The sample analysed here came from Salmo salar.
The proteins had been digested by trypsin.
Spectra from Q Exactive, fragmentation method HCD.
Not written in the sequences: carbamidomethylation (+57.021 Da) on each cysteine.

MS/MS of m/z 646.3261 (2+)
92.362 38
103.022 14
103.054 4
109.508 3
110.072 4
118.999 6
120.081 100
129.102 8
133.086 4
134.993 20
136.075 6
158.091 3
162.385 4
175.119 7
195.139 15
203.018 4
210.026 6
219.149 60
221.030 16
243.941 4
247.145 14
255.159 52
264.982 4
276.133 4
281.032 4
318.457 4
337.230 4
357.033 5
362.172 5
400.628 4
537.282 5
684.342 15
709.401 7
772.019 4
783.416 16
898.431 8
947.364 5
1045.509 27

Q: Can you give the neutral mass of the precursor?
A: 1290.638 Da, which is the difference m/z − 1.00728 multiplied by 2.

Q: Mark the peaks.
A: 120.08 imm F; 158.09 y1-NH3; 175.12 y1; 219.15 a2; 247.15 b2; 276.13 int. FQ; 362.17 int. VFD; 537.28 y4; 684.34 y5; 783.42 y6; 1045.51 y8

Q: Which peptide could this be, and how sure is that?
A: FVFDVFQFSR, probability 0.99

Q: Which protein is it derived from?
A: UDP-N-acetylhexosamine pyrophosphorylase-like protein 1 isoform X1 (uap1l1, A0A1S3M5Z1), residues 383 to 392.

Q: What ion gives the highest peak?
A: The annotation at m/z 120.081 is imm F, which stands for the immonium ion of phenylalanine.

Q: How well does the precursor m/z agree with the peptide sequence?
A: Since the calculated m/z is 646.3271, the error works out to -1.6 ppm.

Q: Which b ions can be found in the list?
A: b2.